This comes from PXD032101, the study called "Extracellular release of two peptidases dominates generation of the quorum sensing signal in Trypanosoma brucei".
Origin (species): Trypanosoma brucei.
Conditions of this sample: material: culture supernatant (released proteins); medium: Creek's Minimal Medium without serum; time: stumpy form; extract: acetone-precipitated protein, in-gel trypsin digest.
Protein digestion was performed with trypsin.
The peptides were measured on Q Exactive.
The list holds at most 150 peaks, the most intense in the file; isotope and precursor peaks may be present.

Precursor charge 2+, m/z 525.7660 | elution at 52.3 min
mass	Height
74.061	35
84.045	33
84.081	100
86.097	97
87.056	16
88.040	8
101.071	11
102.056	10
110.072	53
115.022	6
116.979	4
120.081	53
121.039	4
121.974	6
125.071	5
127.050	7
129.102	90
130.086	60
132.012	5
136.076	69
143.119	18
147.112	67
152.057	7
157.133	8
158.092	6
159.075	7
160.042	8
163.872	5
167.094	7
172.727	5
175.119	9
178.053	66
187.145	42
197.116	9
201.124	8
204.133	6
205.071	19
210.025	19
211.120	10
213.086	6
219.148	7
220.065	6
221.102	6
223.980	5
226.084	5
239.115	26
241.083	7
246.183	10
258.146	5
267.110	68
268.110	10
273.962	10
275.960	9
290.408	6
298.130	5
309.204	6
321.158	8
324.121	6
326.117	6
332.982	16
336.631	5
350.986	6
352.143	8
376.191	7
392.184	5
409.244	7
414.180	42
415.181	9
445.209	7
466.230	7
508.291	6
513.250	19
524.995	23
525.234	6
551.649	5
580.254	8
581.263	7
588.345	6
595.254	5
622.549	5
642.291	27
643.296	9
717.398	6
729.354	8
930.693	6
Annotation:
- y1+, 147.112
- y2+, 246.183
- y3+, 409.244
- b2+, 267.110
- b3+, 414.180
- b4+, 513.250
- b5+, 642.291
- y1-H2O+, 129.102
- y1-NH3+, 130.086
- a1+, 102.056
- a2+, 239.115
- internal FVE, 376.191
- internal VEY, 392.184
- Imm-T, 74.061
- Imm-E-H2O, 84.045
- Imm-K-NH3, 84.081
- Imm-H, 110.072
- Imm-F, 120.081
- Imm-Y, 136.076
- b3+ isotope, 415.181
- b5+ isotope, 643.296
Possible peptides:
- [+27.9949]-THFVEYVK | uncertain, 40%
- something unlisted | uncertain, 60%
Observed mass: 1049.517 Da